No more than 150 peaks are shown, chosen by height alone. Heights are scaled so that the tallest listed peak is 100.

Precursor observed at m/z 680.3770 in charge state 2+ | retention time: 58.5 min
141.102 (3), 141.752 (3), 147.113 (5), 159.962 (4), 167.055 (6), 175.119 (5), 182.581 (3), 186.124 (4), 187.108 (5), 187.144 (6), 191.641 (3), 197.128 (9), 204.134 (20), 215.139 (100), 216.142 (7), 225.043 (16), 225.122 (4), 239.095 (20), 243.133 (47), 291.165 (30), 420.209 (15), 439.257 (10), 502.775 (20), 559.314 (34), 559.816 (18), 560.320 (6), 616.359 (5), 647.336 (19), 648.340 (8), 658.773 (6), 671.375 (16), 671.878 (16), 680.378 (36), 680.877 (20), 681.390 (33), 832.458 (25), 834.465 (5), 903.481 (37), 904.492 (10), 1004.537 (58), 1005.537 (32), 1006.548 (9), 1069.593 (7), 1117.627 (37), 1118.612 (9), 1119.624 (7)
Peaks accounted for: 147.113 y1 +K, 204.134 y2 +G, 291.165 y3 +S, 420.209 y4 +E, 647.336 y6 +NL, 832.458 y7 +K[Carbamidomethyl], 903.481 y8 +A, 1004.537 y9 +T, 502.775 y9²⁺, 1117.627 y10 +L, 559.314 y10²⁺, 243.133 b2 +EI, 1069.593 b9, 186.124 y2-H2O, 187.108 y2-NH3, 225.122 b2-H2O, 439.257 b4-H2O, 215.139 a2, 671.375 precursor-H2O²⁺, 680.378 precursor²⁺, 216.142 a2 13C, 559.816 y10²⁺ 13C, 560.320 y10²⁺ 13C2, 648.340 y6 13C, 671.878 precursor-H2O²⁺ 13C, 680.877 precursor²⁺ 13C, 904.492 y8 13C, 1005.537 y9 13C, 1006.548 y9 13C2
Call: EILTAK[Carbamidomethyl]NLESGK (90%)
PTMs: carbamidomethylation on K6 | Chemical formula: C58H102N16O21 | Calculated mass: 1358.7405 Da | Precursor error: -0.8 ppm | Share of listed intensity explained: 82% | Bond coverage: 9 of 11 | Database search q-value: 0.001 | Protein's organism: Bdellovibrio bacteriovorus

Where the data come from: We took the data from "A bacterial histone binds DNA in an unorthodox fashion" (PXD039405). Sample details: organism: Bdellovibrio bacteriovorus; material: cells; extract: whole cell extract; method: Q Exactive, HCD, 120 min gradient. Digest: trypsin. Fragmentation technique: HCD.